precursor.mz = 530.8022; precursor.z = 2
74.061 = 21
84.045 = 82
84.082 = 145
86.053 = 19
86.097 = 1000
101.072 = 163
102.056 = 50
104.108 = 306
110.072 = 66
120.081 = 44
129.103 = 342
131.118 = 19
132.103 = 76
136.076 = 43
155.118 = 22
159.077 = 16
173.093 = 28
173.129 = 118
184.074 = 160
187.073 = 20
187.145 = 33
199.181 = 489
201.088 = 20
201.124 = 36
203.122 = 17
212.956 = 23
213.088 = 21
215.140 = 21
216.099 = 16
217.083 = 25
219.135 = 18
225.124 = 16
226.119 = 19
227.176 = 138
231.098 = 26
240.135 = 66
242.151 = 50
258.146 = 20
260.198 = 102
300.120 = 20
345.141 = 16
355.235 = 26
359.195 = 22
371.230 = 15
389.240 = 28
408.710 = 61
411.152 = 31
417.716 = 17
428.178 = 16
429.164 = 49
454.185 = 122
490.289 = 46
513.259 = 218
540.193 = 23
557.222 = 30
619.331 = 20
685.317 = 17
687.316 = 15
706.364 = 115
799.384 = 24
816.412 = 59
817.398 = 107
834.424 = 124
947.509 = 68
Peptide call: ILQSETEKL, very strong, 99%
Elemental formula: C46H81N11O17
Monoisotopic mass: 1059.5812 Da
Error: +8.2 ppm
Cleavages seen: 8 of 8
Organism: Homo sapiens
Observed mass: 1059.590 Da
Interpreted peaks:
132.103  y1
260.198  y2
389.240  y3
490.289  y4
619.331  y5
706.364  y6
834.424  y7
417.716  y7^2+
947.509  y8
227.176  b2
355.235  b3
371.230  y3-H2O
816.412  y7-H2O
817.398  y7-NH3
408.710  y7-H2O^2+
199.181  a2
213.088  int ET-H2O
216.099  int QS
217.083  int SE
231.098  int ET
240.135  int EK-H2O
242.151  int LQ
258.146  int EK
345.141  int QSE
359.195  int TEK
74.061  imm T
84.045  imm E-H2O
84.082  imm K-NH3
86.097  imm L/I
101.072  imm Q
102.056  imm E

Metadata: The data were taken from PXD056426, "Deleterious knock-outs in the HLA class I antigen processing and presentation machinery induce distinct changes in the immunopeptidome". The biological material was derived from Homo sapiens. Sample details: strain: HAP1; material: cultured cells; extract: HLA class I immunopeptides (W6/32 immunoprecipitation). Digestion enzyme: none used. Run on Q Exactive HF, fragmented with HCD.